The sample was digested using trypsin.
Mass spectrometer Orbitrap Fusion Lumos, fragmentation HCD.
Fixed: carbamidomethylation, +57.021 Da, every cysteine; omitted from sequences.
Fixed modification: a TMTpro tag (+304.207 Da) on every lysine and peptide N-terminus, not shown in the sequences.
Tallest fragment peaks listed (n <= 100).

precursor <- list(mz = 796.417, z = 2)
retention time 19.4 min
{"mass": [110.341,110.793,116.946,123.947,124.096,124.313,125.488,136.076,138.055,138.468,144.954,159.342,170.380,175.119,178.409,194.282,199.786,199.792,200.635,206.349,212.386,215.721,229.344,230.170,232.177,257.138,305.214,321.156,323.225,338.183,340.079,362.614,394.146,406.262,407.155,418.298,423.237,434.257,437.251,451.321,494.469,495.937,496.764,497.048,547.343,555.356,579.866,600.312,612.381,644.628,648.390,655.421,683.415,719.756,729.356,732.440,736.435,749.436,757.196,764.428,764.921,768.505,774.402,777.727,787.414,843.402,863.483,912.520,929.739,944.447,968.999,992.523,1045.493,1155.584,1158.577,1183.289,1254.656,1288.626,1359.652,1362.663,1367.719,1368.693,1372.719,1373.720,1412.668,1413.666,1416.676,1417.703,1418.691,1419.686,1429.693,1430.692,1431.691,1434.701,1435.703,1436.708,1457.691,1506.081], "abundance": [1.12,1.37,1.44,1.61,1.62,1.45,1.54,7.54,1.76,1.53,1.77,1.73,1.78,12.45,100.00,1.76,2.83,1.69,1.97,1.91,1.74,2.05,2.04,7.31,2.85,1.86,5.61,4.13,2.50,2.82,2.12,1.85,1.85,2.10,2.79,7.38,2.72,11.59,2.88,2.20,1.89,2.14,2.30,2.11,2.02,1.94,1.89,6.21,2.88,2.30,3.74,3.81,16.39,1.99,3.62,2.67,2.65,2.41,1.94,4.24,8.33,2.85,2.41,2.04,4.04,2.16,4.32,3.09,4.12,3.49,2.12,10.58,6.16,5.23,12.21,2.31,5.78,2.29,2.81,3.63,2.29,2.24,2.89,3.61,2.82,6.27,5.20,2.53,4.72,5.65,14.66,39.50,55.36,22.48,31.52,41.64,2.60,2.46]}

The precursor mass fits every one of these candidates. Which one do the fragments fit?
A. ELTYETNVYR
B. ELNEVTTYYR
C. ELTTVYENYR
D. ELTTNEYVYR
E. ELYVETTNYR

D
Matches (b and y ions) = 12 for A, 8 for B, 12 for C, 18 for D and 8 for E.

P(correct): 99%
Peaks accounted for:
y1	175.119
y9	1158.577
b1	434.257
b6	992.523
immonium Y	136.076
y4	600.312
y8	1045.493
b8	1254.656
tag ion	305.214
b7	1155.584
b5	863.483
y2-NH3	321.156
precursor-H2O++	787.414
b3	648.390
y5	729.356
y7	944.447
y3	437.251
y2	338.183
b9	1417.703
b4	749.436
y6	843.402
a1	406.262
b2	547.343